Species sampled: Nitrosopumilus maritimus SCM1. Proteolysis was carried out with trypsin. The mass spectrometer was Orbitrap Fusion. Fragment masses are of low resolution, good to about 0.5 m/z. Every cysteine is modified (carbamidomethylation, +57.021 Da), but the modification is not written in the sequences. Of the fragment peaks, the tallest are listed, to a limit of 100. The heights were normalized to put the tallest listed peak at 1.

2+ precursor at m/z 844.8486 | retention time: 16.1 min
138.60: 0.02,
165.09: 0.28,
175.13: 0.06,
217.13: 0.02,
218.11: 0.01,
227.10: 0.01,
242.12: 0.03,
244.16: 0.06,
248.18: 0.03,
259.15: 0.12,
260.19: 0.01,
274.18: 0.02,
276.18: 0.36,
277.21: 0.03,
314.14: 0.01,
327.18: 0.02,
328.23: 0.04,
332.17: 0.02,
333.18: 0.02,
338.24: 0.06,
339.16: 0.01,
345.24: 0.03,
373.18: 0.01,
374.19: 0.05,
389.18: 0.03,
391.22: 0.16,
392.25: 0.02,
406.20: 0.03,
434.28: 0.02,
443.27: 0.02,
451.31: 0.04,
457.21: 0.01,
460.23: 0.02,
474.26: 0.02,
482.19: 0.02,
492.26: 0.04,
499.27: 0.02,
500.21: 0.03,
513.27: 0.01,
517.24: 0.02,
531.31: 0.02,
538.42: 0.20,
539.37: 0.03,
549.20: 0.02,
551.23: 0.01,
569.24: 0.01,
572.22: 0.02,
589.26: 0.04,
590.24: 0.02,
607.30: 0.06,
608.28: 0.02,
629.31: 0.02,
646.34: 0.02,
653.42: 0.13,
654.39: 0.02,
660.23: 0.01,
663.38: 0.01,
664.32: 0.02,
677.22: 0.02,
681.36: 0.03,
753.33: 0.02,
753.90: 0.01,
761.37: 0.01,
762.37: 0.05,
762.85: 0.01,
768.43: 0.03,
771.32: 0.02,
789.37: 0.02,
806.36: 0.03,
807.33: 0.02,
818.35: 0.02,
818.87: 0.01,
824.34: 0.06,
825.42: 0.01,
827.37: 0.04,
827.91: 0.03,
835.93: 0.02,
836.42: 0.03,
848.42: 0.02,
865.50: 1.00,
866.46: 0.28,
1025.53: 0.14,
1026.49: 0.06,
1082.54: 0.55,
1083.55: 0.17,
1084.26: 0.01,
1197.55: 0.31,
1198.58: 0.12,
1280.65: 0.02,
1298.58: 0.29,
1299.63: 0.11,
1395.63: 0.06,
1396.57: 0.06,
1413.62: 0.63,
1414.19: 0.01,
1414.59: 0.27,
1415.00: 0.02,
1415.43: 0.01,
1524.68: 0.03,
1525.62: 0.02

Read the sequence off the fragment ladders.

A neutral mass of 1687.683 Da follows from the precursor at m/z 844.8486 with charge 2+.

The y ions, taken from the C-terminus, build up from water plus a proton (19.018):
y1 175.13: +156.11 = R
y2 338.24: +163.11 = Y
y3 451.31: +113.07 = L/I
y4 538.42: +87.11 = S
y5 653.42: +115.00 = D
y6 768.43: +115.01 = D
y7 865.50: +97.07 = P
y8 1025.53: +160.03 = C(+57.02)
y9 1082.54: +57.01 = G
y10 1197.55: +115.01 = D
y11 1298.58: +101.03 = T
y12 1413.62: +115.04 = D
From the final y ion to the full peptide (MH+): 275.07 = perhaps C(+57.02) + D, or F + K/Q, or K/Q + M(+15.99) (order unknown)

Reading the b ions from the N-terminus, with a proton (1.007) as the start:
b2 276.18: +275.17 = perhaps C(+57.02) + D, or F + K/Q, or K/Q + M(+15.99) (order unknown)
b3 391.22: +115.04 = D
b4 492.26: +101.04 = T
b5 607.30: +115.04 = D
b6 664.32: +57.02 = G
b7 824.34: +160.02 = C(+57.02)

From these steps alone: [275.17]DTDGCPDDSLYR. I and L are not distinguished.

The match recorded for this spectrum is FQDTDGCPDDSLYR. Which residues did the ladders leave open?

- FQ: calculated 275.127, observed 275.17
Whole peptide: calculated 1687.678 Da, measured 1687.683.

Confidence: confident
Annotation:
865.50: y7
1413.62: y12
1082.54: y9
276.18: b2
1197.55: y10
1298.58: y11
866.46: y7 iso1
538.42: y4
1083.55: y9 iso1
391.22: b3
1025.53: y8
653.42: y5
1198.58: y10 iso1
259.15: b2-NH3
1299.63: y11 iso1
338.24: y2
1395.63: y12-H2O
1026.49: y8 iso1
607.30: b5
175.13: y1
824.34: b7
762.37: y13-H2O++
374.19: b3-NH3
451.31: y3
492.26: b4
589.26: b5-H2O
1524.68: y13-NH3
539.37: y4 iso1
768.43: y6
806.36: b7-H2O
248.18: a2
664.32: b6
654.39: y5 iso1
392.25: b3 iso1
608.28: b5 iso1
1280.65: y11-H2O
771.32: y13++
848.42: y7-NH3
474.26: b4-H2O
1525.62: y13-NH3 iso1
825.42: b7 iso1